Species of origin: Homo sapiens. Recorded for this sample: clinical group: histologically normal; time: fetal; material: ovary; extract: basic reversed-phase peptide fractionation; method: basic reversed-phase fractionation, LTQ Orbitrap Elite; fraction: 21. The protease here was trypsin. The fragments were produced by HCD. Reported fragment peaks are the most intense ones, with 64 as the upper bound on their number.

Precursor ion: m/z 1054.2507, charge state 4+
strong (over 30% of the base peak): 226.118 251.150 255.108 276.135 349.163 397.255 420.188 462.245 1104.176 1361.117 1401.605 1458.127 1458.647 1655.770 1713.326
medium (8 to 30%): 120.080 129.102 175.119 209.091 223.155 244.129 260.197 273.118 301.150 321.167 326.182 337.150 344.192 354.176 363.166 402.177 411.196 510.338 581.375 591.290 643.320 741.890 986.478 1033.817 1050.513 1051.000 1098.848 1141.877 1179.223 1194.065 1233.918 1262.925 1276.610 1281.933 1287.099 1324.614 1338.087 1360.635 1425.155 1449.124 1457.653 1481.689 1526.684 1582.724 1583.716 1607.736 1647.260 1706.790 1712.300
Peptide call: GSVGAGSFQLPGGHLEFGETWEEC[+57.0215]AQRETWEEAALHLK, probable
Formula: C186H273N51O60S
Theoretical neutral mass: 4212.9600 Da
Precursor error: +3.3 ppm
Cleavages seen: 16 of 37
Observed mass: 4212.974 Da
Residues the ladder does not order: G1-V3, A5-Q9, P11-G13, G18-E19, T20-W21, E22-Q26, R27-A33, L37-K38
Assignments: y(28)+++ 1104.176, y(28)++ 1655.770, y(3) 397.255, b(3)-H2O 226.118, int(HL) 251.150, int(PGGH) 349.163, int(FQ) 276.135, int(GSFQ) 420.188, int(PGGHL) 462.245, y(19)++ 1194.065, y(29)+++ 1141.877, y(24)++ 1481.689, y(28)-NH3++ 1647.260, y(21)++ 1287.099, int(PGGHLE) 591.290, y(4) 510.338, y(23)++ 1425.155, y(5) 581.375, y(22)++ 1360.635, b(4) 301.150, int(GAGS) 273.118, b(5)-H2O 354.176, y(17)++ 1050.513, b(3) 244.129, y(25)+++ 1033.817, int(HL-CO) 223.155, imm. F 120.080, b(6)-H2O 411.196, y(29)++ 1712.300, y(12)++ 741.890, y(1)-H2O 129.102, y(2) 260.197, int(SFQ) 363.166